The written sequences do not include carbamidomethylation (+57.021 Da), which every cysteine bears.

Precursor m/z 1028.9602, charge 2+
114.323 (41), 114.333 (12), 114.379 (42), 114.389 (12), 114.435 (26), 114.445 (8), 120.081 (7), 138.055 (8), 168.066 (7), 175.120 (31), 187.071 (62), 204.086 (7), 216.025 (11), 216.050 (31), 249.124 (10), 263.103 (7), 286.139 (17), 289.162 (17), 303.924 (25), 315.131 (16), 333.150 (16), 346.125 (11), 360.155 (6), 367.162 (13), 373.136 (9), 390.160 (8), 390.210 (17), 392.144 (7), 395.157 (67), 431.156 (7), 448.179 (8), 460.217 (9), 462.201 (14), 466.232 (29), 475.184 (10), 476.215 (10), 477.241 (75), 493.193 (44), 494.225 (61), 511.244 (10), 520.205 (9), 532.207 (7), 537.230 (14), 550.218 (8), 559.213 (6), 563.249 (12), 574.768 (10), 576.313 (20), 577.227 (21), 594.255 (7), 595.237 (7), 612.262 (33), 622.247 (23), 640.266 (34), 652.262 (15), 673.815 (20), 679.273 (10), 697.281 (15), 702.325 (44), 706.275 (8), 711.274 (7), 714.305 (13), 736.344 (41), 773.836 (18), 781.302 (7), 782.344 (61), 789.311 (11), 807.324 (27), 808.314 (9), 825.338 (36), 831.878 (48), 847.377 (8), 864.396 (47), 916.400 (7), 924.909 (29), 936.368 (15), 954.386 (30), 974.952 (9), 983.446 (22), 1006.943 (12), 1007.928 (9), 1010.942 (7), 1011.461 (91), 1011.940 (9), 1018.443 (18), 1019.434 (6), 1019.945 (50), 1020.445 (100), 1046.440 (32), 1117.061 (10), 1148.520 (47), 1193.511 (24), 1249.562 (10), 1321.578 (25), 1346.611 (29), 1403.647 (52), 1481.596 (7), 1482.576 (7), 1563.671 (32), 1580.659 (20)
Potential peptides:
  [Gln->pyro-Glu]-QPGEVCGPTHFQCVSTNR - fairly confident, 90%
Error: +8.1 ppm
Intensity explained: 62%
Cleavages seen: 15 of 17
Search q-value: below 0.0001
Protein: Basement membrane-specific heparan sulfate proteoglycan core protein (Hspg2, Q05793)
Species: Mus musculus
Precursor neutral mass: 2055.906 Da
Stretches of unproven order: Q1-P2, G3-E4
Matched peaks: [(120.081, "Imm-F"), (175.120, "y1"), (187.071, "internal GE"), (286.139, "internal GEV"), (289.162, "y2"), (367.162, "a4"), (390.210, "y3"), (395.157, "b4"), (460.217, "y4-NH3"), (466.232, "a5"), (476.215, "b5-H2O"), (477.241, "y4"), (494.225, "b5"), (574.768, "y9++"), (576.313, "y5"), (673.815, "y11++"), (702.325, "y12++"), (711.274, "b7"), (736.344, "y6"), (773.836, "y13-NH3++"), (782.344, "y13++"), (808.314, "b8"), (825.338, "b15-H2O++"), (831.878, "y14++"), (847.377, "y7-NH3"), (864.396, "y7"), (916.400, "y16-NH3++"), (924.909, "y16++"), (1011.461, "y8"), (1018.443, "a10"), (1019.945, "precursor-H2O++"), (1020.445, "precursor-NH3++"), (1046.440, "b10"), (1148.520, "y9"), (1193.511, "b11"), (1249.562, "y10"), (1321.578, "b12"), (1346.611, "y11"), (1403.647, "y12"), (1481.596, "b13"), (1563.671, "y13"), (1580.659, "b14")]

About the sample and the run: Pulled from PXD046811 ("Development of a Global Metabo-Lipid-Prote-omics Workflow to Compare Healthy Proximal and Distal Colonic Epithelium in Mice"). Derived from Mus musculus. Sample conditions: genotype: wild type; health: healthy. The digest was prepared with trypsin. MS instrument: Q Exactive HF-X | fragmentation: HCD.